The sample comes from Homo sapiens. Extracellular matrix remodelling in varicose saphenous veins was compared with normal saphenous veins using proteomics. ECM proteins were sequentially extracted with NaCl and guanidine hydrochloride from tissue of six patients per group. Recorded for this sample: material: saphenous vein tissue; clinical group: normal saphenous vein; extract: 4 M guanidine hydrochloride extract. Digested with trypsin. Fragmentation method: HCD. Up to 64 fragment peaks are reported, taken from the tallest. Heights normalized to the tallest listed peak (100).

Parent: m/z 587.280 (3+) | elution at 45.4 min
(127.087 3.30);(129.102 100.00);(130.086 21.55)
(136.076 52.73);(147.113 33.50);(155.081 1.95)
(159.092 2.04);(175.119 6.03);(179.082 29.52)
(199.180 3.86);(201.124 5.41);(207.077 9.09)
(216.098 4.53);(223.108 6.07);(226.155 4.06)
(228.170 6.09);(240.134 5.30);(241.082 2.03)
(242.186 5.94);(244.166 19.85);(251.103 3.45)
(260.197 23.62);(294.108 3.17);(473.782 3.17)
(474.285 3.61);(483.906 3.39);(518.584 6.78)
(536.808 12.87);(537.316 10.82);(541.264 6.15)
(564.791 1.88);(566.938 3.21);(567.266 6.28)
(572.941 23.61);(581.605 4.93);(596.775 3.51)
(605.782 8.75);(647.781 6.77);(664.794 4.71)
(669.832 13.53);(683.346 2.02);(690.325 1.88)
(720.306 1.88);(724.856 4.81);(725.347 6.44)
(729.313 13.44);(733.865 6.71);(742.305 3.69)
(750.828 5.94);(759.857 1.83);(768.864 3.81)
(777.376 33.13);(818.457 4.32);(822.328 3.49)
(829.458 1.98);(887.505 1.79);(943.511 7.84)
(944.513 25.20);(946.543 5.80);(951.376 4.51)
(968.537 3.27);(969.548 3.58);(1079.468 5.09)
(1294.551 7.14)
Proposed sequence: (carb)-YSQKEDRYEEEIK
Estimated confidence: high
Other contenders: nothing close
Explained intensity: 61%
From protein: Tropomyosin alpha-1 chain (TPM1, P09493)
Residues: 214-226
Observed mass: 1758.818 Da
Residues the ladder does not order: D6-E11
Fragment ions:
129.10: y1-H2O+
130.09: y1-NH3+
136.08: Imm-Y
147.11: y1+
179.08: a1+
207.08: b1+
216.10: internal-SQ
242.19: y2-H2O+
260.20: y2+
294.11: b2+
518.58: y12+++
541.26: y8++
581.61: precursor-NH3+++
596.78: y9-H2O++
605.78: y9++
669.83: y10++
724.86: y11-H2O++
725.35: y11-NH3++
733.87: y11++
742.31: b11-NH3++
768.86: y12-NH3++
777.38: y12++